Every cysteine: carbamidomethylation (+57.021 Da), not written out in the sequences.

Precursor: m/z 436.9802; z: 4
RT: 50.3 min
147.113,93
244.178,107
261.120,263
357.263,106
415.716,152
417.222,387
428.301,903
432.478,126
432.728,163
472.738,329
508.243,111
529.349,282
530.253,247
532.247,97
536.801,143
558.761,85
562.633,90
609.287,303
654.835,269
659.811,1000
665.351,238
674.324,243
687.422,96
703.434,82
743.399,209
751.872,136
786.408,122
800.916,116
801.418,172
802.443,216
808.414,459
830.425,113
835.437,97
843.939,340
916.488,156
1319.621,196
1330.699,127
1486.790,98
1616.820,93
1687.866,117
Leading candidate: GADRDAARNDGTTALLK
Match confidence: very high
Modified residues: none; Molecular formula: C70H121N25O27; Calculated monoisotopic mass: 1743.8864 Da; Error: +3.0 ppm; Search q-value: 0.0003; Protein: Ankyrin repeat domain 29 (Ankrd29, D3YVV3); Protein positions: 201-217; Species: Mus musculus; Precursor neutral mass: 1743.892 Da; Residues whose order the peaks leave open: G1-A2
Explained peaks:
  147.113 y1
  244.178 z2
  261.120 c3
  357.263 z3
  415.716 c8^2
  417.222 c4
  428.301 z4
  472.738 c9^2
  529.349 z5
  530.253 c10^2
  532.247 c5
  536.801 z10^2
  558.761 c11^2
  609.287 c12^2
  659.811 c13^2
  665.351 z13^2
  674.324 c7
  687.422 z7
  703.434 y7
  743.399 z14^2
  751.872 c15^2
  800.916 z15^2
  801.418 z15^2 isotope
  802.443 z8
  808.414 c16^2
  830.425 c8
  916.488 z9
  1330.699 z13+H

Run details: Species of origin: Mus musculus. Cross-linking mass spectrometry with the MS-cleavable cross-linker DSSO was used to map protein-protein interactions and complex architecture in synaptosome and microsome fractions from mouse hippocampus and cerebellum. Each preparation was fractionated by strong cation exchange and the later, higher-charged fractions were analysed by LC-MS. Synaptosomes/microsomes isolated by sucrose-gradient centrifugation, cross-linked with 1 mM DSSO, reduced, alkylated, Lys-C/trypsin digested, SCX fractionated; C18 reversed-phase LC on Orbitrap with CID-MS2-MS3-ETD-MS2 acquisition. Sample conditions: run type: fraction series; strain: C57BL/6; material: cerebellum; extract: synaptosome fraction; treatment: DSSO cross-linking; fraction: SCX fraction 19. Proteins were digested with trypsin. Acquisition details: instrument LTQ Orbitrap Elite, fragmentation ETD.